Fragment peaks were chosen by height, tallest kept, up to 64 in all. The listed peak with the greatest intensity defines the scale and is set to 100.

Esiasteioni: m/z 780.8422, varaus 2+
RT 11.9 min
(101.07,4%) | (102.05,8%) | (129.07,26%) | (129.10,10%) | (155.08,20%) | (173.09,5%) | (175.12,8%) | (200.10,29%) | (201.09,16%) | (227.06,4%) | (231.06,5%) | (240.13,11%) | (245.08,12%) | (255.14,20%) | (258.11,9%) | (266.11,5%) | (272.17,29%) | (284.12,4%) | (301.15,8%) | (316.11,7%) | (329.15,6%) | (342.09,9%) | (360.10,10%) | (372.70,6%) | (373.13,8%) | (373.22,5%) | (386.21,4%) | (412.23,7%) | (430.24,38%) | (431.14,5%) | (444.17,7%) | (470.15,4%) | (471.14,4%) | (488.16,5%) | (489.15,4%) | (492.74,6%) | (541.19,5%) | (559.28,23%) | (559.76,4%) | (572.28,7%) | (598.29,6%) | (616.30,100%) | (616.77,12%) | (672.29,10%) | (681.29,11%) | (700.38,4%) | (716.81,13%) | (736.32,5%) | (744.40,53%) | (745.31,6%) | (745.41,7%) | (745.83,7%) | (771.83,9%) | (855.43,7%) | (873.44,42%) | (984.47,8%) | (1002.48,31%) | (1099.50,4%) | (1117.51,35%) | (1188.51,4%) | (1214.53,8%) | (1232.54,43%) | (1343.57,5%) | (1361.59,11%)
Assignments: 101.07 a2, 102.05 immonium E, 129.07 b2, 173.09 int. AE-CO, 175.12 y1, 200.10 b3, 201.09 int. AE, 227.06 int. ED-H2O, 231.06 int. DD, 245.08 int. ED, 255.14 y2-NH3, 258.11 int. GAE, 272.17 y2, 301.15 a4, 316.11 int. AED, 329.15 b4, 360.10 int. EDD, 372.70 y7++, 373.13 int. GAED, 373.22 y3, 412.23 y4-H2O, 430.24 y4, 431.14 int. AEDD, 444.17 b5, 489.15 int. EDDE, 492.74 y9-H2O++, 541.19 b6-H2O, 559.28 y5, 598.29 y6-H2O, 616.30 y6, 616.77 y11++, 672.29 y12-H2O++, 681.29 y12++, 716.81 y13++, 736.32 y14-H2O++, 744.40 y7, 771.83 prec-H2O++, 855.43 y8-H2O, 873.44 y8, 984.47 y9-H2O, 1002.48 y9, 1099.50 y10-H2O, 1117.51 y10, 1214.53 y11-H2O, 1232.54 y11, 1343.57 y12-H2O, 1361.59 y12
First choice: AGAEDDEEKGEGTPR
Conf.: secure, 99%
Matched intensity: 87%; Backbone bonds with an ion: 13 of 14; Residues whose order the peaks leave open: A1-G2

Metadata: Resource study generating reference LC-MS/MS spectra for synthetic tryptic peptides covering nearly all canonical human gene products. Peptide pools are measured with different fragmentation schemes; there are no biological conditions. Experimental condition: run type: standard. Fragmentation was carried out by HCD. The sample consists of synthetic peptides.